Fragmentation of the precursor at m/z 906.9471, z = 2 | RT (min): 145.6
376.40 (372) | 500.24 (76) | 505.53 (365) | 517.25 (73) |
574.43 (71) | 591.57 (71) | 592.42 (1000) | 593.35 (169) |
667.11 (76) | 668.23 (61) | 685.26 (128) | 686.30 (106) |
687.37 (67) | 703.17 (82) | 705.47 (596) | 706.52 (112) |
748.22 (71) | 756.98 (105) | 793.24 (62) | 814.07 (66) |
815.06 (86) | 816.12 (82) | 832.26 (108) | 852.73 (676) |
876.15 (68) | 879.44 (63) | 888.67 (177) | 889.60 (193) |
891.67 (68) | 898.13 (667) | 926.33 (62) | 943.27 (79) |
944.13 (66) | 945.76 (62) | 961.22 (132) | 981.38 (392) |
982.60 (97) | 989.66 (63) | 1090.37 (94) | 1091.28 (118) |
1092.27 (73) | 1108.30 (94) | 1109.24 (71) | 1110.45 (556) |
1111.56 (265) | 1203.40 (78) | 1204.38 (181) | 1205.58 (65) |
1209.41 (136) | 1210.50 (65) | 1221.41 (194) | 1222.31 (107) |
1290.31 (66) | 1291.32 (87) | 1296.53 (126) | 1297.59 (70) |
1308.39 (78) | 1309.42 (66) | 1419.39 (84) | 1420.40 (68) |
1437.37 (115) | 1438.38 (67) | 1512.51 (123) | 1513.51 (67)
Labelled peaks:
mz,ion
376.40,y1 +K(+229.16)
505.53,y2 +E
592.42,y3 +S
705.47,y4 +L
981.38,y6 +EF
1110.45,y7 +E
1209.41,y8 +V
1296.53,y9 +S
1512.51,y11 +TD
756.98,y11(2+)
517.25,b4
703.17,b6 +SV
832.26,b7 +E
961.22,b8 +E
1108.30,b9 +F
1221.41,b10 +L
1308.39,b11 +S
1437.37,b12 +E
500.24,b4-17
685.26,b6-18
815.06,b7-17
943.27,b8-18
1090.37,b9-18
1091.28,b9-17
1203.40,b10-18
1204.38,b10-17
1290.31,b11-18
1291.32,b11-17
1419.39,b12-18
898.13,prec-18(2+)
593.35,y3+i
706.52,y4+i
1092.27,b9-17+i
1109.24,b9+i
1111.56,y7+i
1205.58,b10-17+i
1210.50,y8+i
1222.31,b10+i
1297.59,y9+i
1309.42,b11+i
1438.38,b12+i
1513.51,y11+i
Ranking:
1) WNTDSVEEFLSEK(+229.16) | 99%
PTMs: a TMT 6/10/11-plex tag on K13; Formula: C78[13C]4H122N17[15N]O28; Matched intensity: 76%; Backbone bonds with an ion: 10 of 12; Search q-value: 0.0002; From protein: Selenoprotein F (Selenof, Q9ERR7); Residues: 146-158; Organism: Mus musculus; Stretches of unproven order: W1-N2, T3-D4

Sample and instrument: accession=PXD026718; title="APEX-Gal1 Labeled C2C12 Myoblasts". Organism of origin: Mus musculus. Conditions of this sample: strain: C2C12; material: myoblast cells; treatment: APEX-galectin-1 proximity labeling; extract: streptavidin enrichment of biotinylated proteins. Digested with trypsin. Mass spectrometer Orbitrap Fusion, fragmentation CID. The fragment scans are low resolution (about ±0.5 m/z).